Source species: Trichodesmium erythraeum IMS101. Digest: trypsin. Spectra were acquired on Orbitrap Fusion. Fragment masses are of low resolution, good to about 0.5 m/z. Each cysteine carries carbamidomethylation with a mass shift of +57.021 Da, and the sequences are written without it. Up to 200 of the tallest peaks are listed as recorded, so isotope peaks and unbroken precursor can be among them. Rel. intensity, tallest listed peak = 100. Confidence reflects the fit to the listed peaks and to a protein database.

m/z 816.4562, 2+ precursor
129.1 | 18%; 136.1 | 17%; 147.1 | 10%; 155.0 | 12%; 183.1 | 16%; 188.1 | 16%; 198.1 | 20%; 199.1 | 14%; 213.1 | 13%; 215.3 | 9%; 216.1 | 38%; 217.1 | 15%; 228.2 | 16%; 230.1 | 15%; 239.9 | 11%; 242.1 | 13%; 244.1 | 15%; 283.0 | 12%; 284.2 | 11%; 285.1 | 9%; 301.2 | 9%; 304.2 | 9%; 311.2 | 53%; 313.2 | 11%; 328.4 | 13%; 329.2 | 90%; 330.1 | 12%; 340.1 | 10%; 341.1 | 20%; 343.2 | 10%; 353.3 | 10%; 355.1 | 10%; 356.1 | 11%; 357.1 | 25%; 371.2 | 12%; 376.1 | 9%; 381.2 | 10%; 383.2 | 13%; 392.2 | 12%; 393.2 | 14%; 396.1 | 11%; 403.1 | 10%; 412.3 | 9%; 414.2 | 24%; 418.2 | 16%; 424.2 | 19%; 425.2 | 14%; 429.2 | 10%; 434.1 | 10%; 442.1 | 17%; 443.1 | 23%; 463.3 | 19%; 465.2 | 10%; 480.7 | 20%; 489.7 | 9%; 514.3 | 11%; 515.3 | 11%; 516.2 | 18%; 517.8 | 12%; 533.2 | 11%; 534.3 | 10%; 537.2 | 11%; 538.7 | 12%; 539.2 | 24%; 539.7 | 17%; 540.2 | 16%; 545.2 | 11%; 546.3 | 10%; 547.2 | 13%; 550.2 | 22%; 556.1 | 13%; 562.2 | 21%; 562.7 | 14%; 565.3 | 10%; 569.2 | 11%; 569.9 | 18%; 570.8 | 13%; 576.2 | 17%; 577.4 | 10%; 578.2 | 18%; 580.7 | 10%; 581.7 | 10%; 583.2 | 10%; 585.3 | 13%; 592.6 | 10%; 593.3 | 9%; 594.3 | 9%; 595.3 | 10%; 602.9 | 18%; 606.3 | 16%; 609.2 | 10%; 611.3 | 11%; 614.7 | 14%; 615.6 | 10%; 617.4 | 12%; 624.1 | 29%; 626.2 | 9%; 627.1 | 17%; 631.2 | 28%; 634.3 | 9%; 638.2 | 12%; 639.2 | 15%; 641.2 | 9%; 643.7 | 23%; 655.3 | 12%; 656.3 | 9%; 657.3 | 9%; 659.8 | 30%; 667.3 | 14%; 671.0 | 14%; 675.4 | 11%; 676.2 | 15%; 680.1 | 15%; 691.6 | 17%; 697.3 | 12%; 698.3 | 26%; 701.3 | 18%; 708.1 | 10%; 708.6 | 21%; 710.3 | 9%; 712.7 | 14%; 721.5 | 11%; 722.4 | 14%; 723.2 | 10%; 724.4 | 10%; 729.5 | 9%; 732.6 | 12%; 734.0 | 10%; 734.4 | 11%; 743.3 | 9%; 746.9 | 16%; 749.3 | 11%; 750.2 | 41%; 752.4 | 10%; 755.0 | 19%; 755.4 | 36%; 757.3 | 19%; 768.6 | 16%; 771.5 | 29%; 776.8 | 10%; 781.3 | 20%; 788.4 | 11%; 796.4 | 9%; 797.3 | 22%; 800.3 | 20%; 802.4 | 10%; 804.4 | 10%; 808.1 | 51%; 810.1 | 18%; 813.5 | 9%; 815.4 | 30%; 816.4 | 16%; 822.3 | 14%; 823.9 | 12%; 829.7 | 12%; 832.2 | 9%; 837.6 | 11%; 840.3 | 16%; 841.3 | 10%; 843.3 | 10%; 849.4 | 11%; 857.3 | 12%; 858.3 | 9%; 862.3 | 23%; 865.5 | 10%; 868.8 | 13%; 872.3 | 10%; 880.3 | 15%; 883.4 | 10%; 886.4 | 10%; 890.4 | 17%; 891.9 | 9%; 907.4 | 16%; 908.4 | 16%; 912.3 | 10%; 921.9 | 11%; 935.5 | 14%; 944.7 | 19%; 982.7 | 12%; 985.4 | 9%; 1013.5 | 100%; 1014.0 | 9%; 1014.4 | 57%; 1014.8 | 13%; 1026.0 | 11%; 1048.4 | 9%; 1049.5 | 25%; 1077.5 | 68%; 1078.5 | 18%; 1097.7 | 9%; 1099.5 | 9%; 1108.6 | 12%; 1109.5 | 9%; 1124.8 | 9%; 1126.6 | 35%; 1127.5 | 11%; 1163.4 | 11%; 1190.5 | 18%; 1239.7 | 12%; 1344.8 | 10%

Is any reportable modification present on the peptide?
Yes. Present: oxidation on M7.

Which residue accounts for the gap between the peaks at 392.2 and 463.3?
The residue mass of alanine (A) is 71.0, which matches the gap of 71.1.

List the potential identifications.
NTLILPM[Oxidation]SALVASGTK (confident)

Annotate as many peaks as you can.
- 147.1: y1
- 188.1: a2
- 198.1: b2-H2O
- 216.1: b2
- 301.2: a3
- 311.2: b3-H2O
- 329.2: b3
- 392.2: y4
- 424.2: b4-H2O
- 442.1: b4
- 463.3: y5
- 562.2: y6
- 634.3: b6-H2O
- 675.4: y7
- 886.4: b8
- 1077.5: y11
- 1078.5: y11 iso1
- 1190.5: y12

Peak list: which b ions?
b2, b3, b4 and b8.

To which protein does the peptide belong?
Methyltransferase type 11 (Tery_1067, Q116Y8), residues 256 to 271.

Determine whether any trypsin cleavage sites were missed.
Missed cleavages: none.

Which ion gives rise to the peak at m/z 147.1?
m/z 147.1 corresponds to y1, i.e. the last residue (K), charge 1+.